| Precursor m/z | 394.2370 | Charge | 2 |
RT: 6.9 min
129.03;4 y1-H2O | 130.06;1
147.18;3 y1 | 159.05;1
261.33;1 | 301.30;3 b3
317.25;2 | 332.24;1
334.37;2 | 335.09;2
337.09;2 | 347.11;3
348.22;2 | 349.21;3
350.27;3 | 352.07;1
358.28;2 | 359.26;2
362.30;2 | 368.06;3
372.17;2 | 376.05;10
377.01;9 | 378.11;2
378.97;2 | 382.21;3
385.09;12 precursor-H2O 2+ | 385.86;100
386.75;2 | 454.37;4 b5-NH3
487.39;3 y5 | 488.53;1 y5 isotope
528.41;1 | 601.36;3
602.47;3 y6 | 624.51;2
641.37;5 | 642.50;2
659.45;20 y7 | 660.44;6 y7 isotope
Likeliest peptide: KGDAVGIK, confident, 99%
Calculated monoisotopic mass: 786.4600 Da
Error: -0.6 ppm
Intensity explained: 25%
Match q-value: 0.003
Observed mass: 786.459 Da

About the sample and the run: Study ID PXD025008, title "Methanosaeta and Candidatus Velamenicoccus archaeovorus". Recorded for this sample: run type: fraction series; organism: Methanosaeta and Candidatus Velamenicoccus archaeovorus (enrichment culture); material: cells; medium: methanogenic medium with limonene as carbon source; extract: 10 000 S pellet (10kS cells); fraction: gel slice 02. The enzyme used for digestion was trypsin. Fragmentation was carried out by CID, with LTQ Orbitrap Velos as the instrument. MS2 resolution: low (0.5 m/z tolerance).